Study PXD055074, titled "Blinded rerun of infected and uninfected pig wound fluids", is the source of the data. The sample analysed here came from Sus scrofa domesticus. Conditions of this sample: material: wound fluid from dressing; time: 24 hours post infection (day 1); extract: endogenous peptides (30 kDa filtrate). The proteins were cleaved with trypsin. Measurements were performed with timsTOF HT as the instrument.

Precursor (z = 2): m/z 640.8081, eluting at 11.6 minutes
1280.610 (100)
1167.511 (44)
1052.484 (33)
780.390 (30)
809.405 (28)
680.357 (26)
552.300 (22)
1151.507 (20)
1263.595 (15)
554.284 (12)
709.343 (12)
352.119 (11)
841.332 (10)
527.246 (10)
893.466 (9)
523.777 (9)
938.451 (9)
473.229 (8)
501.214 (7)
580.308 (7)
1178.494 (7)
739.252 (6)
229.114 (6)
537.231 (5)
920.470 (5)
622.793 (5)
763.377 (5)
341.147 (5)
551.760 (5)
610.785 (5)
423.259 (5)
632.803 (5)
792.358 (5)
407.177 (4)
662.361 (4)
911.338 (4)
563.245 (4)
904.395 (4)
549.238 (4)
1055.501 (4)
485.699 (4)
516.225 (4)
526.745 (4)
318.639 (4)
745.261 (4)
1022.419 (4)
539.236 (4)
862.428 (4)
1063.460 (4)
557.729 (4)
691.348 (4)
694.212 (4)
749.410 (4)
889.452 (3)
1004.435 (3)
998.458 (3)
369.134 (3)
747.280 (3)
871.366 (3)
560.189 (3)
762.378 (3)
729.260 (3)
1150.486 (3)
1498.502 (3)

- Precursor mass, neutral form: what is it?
  1279.602 Da. Working: subtract the proton mass 1.00728 from the m/z, then multiply by 2.

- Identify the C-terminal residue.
  K, lysine.

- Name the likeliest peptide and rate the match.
  IDNEEQEYIK (confidence 0.99)

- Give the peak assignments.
  y3 at 423.259, y4 at 552.300, y5 at 680.357, y6 at 809.405, y8 at 1052.484, y8^2 at 526.745, y9 at 1167.511, b2 at 229.114, y9-NH3 at 1150.486

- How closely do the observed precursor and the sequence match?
  The calculated m/z comes out at 640.8039, for an error of +6.6 ppm.